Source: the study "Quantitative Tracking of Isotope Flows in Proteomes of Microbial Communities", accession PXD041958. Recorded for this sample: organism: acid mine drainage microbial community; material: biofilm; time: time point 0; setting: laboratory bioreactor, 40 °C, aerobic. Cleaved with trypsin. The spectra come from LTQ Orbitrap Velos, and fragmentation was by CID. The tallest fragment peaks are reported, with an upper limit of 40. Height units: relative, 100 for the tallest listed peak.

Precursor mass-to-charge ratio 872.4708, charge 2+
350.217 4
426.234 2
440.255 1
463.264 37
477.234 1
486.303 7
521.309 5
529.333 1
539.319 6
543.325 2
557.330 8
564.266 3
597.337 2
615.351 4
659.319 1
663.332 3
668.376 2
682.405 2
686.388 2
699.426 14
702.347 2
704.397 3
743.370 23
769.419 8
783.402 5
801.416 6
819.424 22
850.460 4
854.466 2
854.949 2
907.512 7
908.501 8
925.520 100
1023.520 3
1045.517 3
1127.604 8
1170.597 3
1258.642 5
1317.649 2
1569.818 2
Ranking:
1. GVVSTLFDPEGRPTLR, 90%
Monoisotopic mass: 1742.9315 Da; Share of listed intensity explained: 74%; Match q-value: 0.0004
Peaks accounted for: 426.234 = b5-H2O | 463.264 = y8++ | 477.234 = TLFD internal | 486.303 = y4 | 529.333 = a6 | 539.319 = b6-H2O | 557.330 = b6 | 682.405 = y6-NH3 | 686.388 = b7-H2O | 699.426 = y6 | 704.397 = b7 | 801.416 = b8-H2O | 819.424 = b8 | 907.512 = y8-H2O | 908.501 = y8-NH3 | 925.520 = y8 | 1023.520 = y9-NH3 | 1045.517 = b10 | 1170.597 = y10-NH3 | 1258.642 = b12 | 1569.818 = b15